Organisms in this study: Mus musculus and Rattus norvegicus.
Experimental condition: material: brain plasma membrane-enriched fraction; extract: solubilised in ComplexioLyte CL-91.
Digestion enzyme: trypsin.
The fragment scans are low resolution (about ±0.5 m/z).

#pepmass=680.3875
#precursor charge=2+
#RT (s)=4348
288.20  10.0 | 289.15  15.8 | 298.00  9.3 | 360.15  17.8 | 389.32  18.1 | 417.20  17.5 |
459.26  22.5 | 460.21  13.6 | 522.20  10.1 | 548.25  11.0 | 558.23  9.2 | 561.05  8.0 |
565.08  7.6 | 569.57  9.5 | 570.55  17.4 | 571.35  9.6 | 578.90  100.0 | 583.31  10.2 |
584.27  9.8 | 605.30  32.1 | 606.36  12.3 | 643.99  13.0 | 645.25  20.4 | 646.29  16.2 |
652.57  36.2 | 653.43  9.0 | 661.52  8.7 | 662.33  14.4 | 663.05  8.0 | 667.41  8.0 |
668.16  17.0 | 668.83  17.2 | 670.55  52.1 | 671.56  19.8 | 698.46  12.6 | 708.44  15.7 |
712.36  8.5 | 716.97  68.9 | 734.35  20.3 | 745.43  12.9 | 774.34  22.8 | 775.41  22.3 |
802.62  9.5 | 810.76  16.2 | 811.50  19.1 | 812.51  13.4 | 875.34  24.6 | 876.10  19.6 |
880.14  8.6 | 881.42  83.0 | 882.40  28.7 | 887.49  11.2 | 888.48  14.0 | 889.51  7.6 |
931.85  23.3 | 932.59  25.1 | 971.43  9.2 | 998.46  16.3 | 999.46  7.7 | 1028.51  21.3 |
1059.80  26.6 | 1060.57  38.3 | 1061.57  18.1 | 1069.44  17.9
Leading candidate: FAISENPLVTLR
Match confidence: fairly high, 90%
Modified residues: none; Molecular formula: C62H102N16O18; Theoretical neutral mass: 1358.7558 Da; Precursor mass error: +3.4 ppm; Intensity explained: 9%; Observed mass: 1358.760 Da
Marked peaks:
288.20: y2
389.32: y3
548.25: b5
645.25: b6-NH3
662.33: b6
698.46: y6
971.43: b9
1028.51: y9